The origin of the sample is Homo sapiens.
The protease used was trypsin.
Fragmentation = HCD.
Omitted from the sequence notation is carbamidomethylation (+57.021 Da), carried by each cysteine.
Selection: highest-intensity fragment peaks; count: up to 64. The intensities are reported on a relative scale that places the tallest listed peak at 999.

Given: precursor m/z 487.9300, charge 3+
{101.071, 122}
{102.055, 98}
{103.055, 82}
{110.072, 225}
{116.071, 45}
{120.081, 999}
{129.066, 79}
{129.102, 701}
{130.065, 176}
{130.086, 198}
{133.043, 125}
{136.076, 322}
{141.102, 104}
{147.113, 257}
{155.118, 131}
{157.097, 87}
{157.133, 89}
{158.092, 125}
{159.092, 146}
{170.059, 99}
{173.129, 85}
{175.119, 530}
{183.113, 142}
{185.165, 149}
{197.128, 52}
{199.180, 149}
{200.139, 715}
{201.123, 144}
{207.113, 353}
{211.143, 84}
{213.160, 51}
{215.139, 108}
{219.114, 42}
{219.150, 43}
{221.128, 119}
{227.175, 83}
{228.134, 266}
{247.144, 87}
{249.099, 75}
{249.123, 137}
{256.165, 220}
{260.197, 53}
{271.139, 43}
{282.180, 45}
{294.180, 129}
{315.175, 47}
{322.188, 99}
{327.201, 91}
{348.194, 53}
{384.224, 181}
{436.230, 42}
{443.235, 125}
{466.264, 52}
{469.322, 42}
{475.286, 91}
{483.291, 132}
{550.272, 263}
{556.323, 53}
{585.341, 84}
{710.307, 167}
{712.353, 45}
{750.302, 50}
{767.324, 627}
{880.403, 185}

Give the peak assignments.
175.12	y(1)
322.19	y(2)
436.23	y(3)
550.27	y(4)
710.31	y(5)
767.32	y(6)
880.40	y(7)
228.13	b(2)
327.20	b(3)
384.22	b(4)
483.29	b(5)
158.09	y(1)-NH3
750.30	y(6)-NH3
466.26	b(5)-NH3
200.14	a(2)
129.10	VG-CO internal
157.10	VG internal
185.17	IV-CO internal
213.16	IV internal
256.17	VGV internal
120.08	imm. F
133.04	imm. C(cam)

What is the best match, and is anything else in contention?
{"NIVGVVLGCNNFR": "90%"}

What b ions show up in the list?
b2, b3, b4 and b5.